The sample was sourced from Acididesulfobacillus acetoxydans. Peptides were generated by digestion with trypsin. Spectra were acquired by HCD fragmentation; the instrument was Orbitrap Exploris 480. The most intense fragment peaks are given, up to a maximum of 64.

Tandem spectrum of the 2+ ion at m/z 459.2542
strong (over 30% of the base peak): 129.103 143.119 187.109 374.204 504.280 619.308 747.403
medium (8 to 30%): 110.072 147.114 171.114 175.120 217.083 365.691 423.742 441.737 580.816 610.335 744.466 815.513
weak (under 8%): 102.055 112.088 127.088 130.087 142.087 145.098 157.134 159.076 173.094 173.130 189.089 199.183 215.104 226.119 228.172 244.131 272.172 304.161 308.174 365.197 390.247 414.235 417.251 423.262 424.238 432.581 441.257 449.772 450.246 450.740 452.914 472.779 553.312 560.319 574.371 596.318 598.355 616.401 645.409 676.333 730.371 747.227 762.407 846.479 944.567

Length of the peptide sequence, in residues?
The peptide is 8 residues long.

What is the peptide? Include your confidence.
- GIHGYSKR	95%

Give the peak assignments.
110.072 -> Imm-H | 112.088 -> Imm-R-NH3 | 143.119 -> a2 | 171.114 -> b2 | 175.120 -> y1 | 308.174 -> b3 | 365.197 -> b4 | 365.691 -> y6-NH3^2+ | 374.204 -> y6^2+ | 390.247 -> y3 | 450.246 -> prec-H2O^2+ | 450.740 -> prec-NH3^2+ | 553.312 -> y4 | 610.335 -> y5 | 730.371 -> y6-NH3 | 747.403 -> y6

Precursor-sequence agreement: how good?
Computed m/z 459.2512, giving +6.5 ppm error.

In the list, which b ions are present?
b2, b3 and b4.